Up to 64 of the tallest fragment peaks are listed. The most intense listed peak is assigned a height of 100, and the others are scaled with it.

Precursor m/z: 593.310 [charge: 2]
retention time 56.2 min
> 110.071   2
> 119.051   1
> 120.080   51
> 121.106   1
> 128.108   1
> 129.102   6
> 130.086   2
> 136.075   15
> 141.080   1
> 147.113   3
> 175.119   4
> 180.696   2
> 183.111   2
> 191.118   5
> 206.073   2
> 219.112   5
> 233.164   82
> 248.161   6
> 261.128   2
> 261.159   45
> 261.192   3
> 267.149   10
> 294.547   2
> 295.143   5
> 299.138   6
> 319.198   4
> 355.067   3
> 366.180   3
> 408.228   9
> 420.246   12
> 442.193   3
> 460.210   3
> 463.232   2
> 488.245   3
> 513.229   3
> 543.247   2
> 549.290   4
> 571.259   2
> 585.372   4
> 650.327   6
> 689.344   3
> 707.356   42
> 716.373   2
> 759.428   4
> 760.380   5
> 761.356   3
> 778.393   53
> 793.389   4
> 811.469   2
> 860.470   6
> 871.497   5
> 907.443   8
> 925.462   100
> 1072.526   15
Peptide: IFFAGTETATK (99%)
PTMs: none
Formula: C55H84N12O17
Calculated monoisotopic mass: 1184.6077 Da
Share of listed intensity explained: 84%
Backbone bonds with an ion: 10 of 10
Protein match: Amine oxidase [flavin-containing] A (MAOA, P21397)
Stretches of unproven order: none
Annotated peaks: y9 at 925.462, a2 at 233.164, y8 at 778.393, F immonium at 120.080, b2 at 261.159, y7 at 707.356, y10 at 1072.526, y4 at 420.246, int FF-28 at 267.149, b3 at 408.228, y9-18 at 907.443, y2 at 248.161, y1-18 at 129.102, y6 at 650.327, int FA-28 at 191.118, int FA at 219.112, y8-18 at 760.380, int FF at 295.143, y3 at 319.198, y5 at 549.290, y1 at 147.113, int FFA at 366.180, y7-18 at 689.344, y9^2 at 463.232, y1-17 at 130.086

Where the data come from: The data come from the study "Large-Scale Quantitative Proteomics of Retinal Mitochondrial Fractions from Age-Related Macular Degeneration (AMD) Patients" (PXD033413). The sample is from Homo sapiens. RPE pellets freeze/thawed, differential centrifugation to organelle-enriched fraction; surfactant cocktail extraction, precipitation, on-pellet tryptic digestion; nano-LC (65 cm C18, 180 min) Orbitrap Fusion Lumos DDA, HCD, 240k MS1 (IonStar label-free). Conditions of this sample: material: retinal pigment epithelium, organelle-enriched fraction; clinical group: no AMD (Minnesota Grading System stage 1). Protein digestion was performed with trypsin. The measurements were made on Orbitrap Fusion Lumos.